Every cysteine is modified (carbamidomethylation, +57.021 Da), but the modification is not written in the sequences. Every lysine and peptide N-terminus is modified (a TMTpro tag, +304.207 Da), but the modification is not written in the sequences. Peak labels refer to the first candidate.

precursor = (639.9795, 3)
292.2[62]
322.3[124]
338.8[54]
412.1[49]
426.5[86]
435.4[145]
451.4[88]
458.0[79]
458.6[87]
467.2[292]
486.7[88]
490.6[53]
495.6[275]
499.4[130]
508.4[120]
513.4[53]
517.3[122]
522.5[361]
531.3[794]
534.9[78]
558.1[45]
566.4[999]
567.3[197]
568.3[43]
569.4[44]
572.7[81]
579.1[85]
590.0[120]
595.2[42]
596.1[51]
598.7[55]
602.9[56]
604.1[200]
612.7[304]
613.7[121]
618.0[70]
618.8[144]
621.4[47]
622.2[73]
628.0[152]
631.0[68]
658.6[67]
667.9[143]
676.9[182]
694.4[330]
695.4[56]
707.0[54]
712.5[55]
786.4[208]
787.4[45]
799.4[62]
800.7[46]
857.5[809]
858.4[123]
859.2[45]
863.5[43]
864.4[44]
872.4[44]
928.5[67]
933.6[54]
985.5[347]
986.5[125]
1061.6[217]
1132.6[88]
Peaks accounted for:
- 322.3: y2 +FR
- 566.4: y4 +PF
- 694.4: y5 +Q
- 857.5: y6 +Y
- 928.5: y7 +A
- 985.5: y8 +G
- 1132.6: y9 +M[Oxidation]
- 631.0: y10^2 +Q
- 712.5: y11^2 +Y
- 786.4: b3 +W[Trp->Kynurenin]YQ
- 933.6: b4 +M[Oxidation]
- 1061.6: b6 +GA
- 531.3: b6^2
- 612.7: b7^2 +Y
- 676.9: b8^2 +Q
- 872.4: b11^2 +PFF
- 522.5: b6-H2O^2
- 604.1: b7-H2O^2
- 667.9: b8-H2O^2
- 863.5: b11-H2O^2
- 467.2: b4^2 or a1
- 567.3: y4 13C
- 695.4: y5 13C
- 787.4: b3 13C
- 858.4: y6 13C
- 986.5: y8 13C
Interpretation: W[Trp->Kynurenin]YQM[Oxidation]GAYQPFFR
Posterior probability: 85%
Modifications: oxidation to kynurenine on W1 and oxidation on M4 | Chemical formula: C85[13C]7H125N19[15N]2O22S | Mass error: -2.0 ppm | Intensity explained: 67% | Bonds covered: 10 of 11 | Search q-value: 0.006 | Protein's organism: Homo sapiens | Precursor neutral mass: 1916.917 Da

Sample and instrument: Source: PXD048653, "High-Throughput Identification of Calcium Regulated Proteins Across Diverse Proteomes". Taxon: Homo sapiens. Sample conditions: strain: HEK293T; material: cell lysate, soluble fraction after heating; treatment: thermal gradient 42-62 °C (PISA); fraction: 3. Enzyme: trypsin. The spectra come from Orbitrap Eclipse, and fragmentation was by CID. Fragment tolerance: 0.5 m/z.